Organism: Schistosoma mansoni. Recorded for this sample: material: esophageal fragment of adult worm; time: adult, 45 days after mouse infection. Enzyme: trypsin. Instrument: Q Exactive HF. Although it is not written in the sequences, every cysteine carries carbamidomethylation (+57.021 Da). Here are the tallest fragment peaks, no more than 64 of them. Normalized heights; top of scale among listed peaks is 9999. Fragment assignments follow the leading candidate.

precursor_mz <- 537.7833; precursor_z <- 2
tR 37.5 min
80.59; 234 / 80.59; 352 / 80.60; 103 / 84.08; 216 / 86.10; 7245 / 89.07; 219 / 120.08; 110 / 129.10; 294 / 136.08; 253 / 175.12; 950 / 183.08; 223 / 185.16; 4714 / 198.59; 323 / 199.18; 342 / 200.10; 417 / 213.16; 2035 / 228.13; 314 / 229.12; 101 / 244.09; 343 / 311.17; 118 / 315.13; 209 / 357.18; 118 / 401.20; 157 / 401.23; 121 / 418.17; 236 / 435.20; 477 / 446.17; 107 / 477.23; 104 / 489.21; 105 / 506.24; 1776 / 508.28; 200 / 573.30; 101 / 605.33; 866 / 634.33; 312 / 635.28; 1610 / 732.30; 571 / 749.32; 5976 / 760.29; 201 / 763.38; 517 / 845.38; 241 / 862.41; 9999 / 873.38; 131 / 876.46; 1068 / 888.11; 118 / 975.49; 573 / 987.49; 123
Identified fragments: 175.12 y1+, 435.20 y3+, 506.24 y4+, 635.28 y5+, 749.32 y6+, 862.41 y7+, 975.49 y8+, 213.16 b2+, 418.17 y3-NH3+, 489.21 y4-NH3+, 732.30 y6-NH3+, 845.38 y7-NH3+, 185.16 a2+, 228.13 int IN, 244.09 int NE, 315.13 int NEA, 357.18 int INE, 446.17 int NEAM, 86.10 immonium L/I
Suggested sequence: VIINEAMER
ID confidence: 99%
Share of listed intensity explained: 84%
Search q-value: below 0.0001
Observed mass: 1073.552 Da